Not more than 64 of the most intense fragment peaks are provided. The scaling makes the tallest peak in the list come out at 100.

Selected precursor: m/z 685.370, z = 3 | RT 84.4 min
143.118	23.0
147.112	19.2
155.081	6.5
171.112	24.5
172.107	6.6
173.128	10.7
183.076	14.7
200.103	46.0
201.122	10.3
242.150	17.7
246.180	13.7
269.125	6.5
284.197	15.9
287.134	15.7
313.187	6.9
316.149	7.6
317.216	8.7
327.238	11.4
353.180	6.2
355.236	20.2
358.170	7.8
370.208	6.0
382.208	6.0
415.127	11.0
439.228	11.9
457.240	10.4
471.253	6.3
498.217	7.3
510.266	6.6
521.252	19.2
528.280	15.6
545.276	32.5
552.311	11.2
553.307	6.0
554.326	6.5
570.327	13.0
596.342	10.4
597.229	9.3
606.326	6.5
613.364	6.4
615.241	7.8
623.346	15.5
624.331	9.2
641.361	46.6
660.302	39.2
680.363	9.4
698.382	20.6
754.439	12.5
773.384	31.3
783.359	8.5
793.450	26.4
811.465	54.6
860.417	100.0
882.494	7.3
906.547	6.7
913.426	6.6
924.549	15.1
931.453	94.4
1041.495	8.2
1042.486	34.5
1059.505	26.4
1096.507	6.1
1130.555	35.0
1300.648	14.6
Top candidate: IGIASQALGIAQASLDC(nem)AVK (prob. 99%)
Modifications: N-ethylmaleimide on C17; Chemical formula: C89H152N24O29S; Monoisotopic mass: 2053.0878 Da; Share of listed intensity explained: 83%; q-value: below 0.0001; Neutral mass: 2053.088 Da
Peak assignments:
  143.118 a2
  147.112 y1
  171.112 b2
  172.107 internal-QA-CO
  173.128 internal-SL-CO
  200.103 internal-QA
  201.122 internal-SL
  242.150 internal-GIA
  246.180 y2
  269.125 internal-ASQ-H2O
  284.197 b3
  287.134 internal-ASQ
  313.187 internal-QAL
  316.149 internal-SLD
  317.216 y3
  327.238 a4
  355.236 b4
  358.170 internal-ASQA
  370.208 internal-QALG
  415.127 internal-DC(nem)A
  521.252 y9-H2O²⁺
  545.276 y4
  552.311 b6-H2O
  570.327 b6
  613.364 a7
  623.346 b7-H2O
  624.331 b7-NH3
  641.361 b7
  660.302 y5
  754.439 b8
  773.384 y6
  793.450 b9-H2O
  811.465 b9
  860.417 y7
  906.547 b10-H2O
  924.549 b10
  931.453 y8
  1041.495 y9-H2O
  1042.486 y9-NH3
  1059.505 y9
  1130.555 y10
  1300.648 y12

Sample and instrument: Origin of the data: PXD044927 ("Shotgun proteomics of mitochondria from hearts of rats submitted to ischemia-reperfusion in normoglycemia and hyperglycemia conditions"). Source organism: Rattus norvegicus. Digestion of the proteins employed trypsin. Instrument for these spectra: Q Exactive HF.